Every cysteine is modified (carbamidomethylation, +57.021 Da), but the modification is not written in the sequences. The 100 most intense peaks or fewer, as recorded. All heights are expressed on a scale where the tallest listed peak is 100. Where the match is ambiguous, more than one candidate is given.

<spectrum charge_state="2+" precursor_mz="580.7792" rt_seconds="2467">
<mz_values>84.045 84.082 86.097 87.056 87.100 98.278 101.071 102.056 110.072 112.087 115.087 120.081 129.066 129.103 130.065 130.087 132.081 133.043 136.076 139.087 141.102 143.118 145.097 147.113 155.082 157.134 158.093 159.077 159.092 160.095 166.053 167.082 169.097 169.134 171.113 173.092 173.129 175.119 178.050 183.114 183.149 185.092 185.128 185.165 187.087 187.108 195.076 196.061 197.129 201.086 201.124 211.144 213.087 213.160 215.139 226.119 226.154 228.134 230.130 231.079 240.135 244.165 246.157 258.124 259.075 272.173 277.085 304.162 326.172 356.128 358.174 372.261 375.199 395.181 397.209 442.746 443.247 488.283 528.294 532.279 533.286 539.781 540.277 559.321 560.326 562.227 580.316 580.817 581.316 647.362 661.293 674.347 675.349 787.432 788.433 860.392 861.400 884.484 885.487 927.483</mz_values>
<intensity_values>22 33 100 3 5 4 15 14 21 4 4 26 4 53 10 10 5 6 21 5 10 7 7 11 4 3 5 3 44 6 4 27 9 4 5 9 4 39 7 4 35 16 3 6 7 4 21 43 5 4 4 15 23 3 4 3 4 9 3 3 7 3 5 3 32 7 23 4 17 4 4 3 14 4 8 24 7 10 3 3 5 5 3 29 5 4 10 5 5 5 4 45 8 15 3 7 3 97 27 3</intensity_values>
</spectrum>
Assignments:
* 86.10 = imm. L/I
* 884.48 = y8
* 674.35 = y6
* 175.12 = y1
* 259.08 = b2-H2O
* 559.32 = y5
* 885.49 = y8 13C
* 442.75 = y8(2+)
* 277.09 = b2
* 213.09 = b2-CH4SO
* 84.05 = imm. E-H2O
* 326.17 = internal PLD
* 787.43 = y7
* 102.06 = a1
* 375.20 = y3
* 488.28 = y4
* 675.35 = y6 13C
* 397.21 = internal PLDA
* 443.25 = y8(2+) 13C
* 87.10 = imm. L/I 13C
* 560.33 = y5 13C
* 158.09 = y1-NH3
* 356.13 = b3-H2O
* 358.17 = y3-NH3
* 112.09 = imm. R-NH3
* 304.16 = y2
* 788.43 = y7 13C
Rank 1: EM(ox)PLDAIAER
Certainty: strong, 90%
Theoretical neutral mass: 1159.5543 Da; Precursor mass error: -9.0 ppm; Bonds covered: 8 of 9; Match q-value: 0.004; Order taken from the database: E1-M2

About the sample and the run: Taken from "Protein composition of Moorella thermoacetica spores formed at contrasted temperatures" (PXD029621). Organism(s): Moorella thermoacetica ATCC 39073. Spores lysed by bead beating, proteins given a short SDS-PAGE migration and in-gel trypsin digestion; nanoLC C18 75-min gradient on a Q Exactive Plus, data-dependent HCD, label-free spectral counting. Experimental condition: strain: ATCC 39073; material: spores; treatment: sporulation at 55 °C; medium: meat liver agar; extract: total spore protein extract. Proteins were cut into peptides with trypsin. The spectra come from Exactive Plus, and fragmentation was by HCD.